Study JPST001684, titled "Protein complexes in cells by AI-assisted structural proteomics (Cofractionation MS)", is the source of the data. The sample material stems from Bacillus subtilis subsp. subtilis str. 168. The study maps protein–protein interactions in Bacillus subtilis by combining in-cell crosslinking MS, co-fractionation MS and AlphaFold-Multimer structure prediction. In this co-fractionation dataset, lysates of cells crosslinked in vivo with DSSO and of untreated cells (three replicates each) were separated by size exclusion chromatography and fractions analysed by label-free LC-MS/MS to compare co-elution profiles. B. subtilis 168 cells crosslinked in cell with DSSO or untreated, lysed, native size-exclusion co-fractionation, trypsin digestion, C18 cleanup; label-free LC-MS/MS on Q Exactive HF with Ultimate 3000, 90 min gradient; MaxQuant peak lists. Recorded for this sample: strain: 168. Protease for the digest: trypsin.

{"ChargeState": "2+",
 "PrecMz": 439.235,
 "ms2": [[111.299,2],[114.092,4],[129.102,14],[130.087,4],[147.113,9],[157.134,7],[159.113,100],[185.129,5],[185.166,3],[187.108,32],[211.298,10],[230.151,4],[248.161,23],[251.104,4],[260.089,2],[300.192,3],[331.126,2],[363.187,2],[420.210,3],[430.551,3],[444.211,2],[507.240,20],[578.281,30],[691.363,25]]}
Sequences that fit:
1. SVIASGDTK (99%)
Modified residues: none | Calculated mass: 876.4553 Da | Explained intensity: 91% | Cleavages seen: 7 of 8 | Protein match: DNA polymerase/3'-5' exonuclease PolX (polX, P94544) | Organism: Bacillus subtilis | Residues the ladder does not order: S1-V2
Matched peaks:
ion	m/z
y(1)-H2O	129.102
y(1)-NH3	130.087
y(1)	147.113
int(IA-CO)	157.134
a(2)	159.113
int(IA)	185.129
b(2)	187.108
y(2)-H2O	230.151
y(2)	248.161
int(SGD)	260.089
b(3)	300.192
int(ASGD)	331.126
y(3)	363.187
y(4)	420.210
y(5)	507.240
y(6)	578.281
y(7)	691.363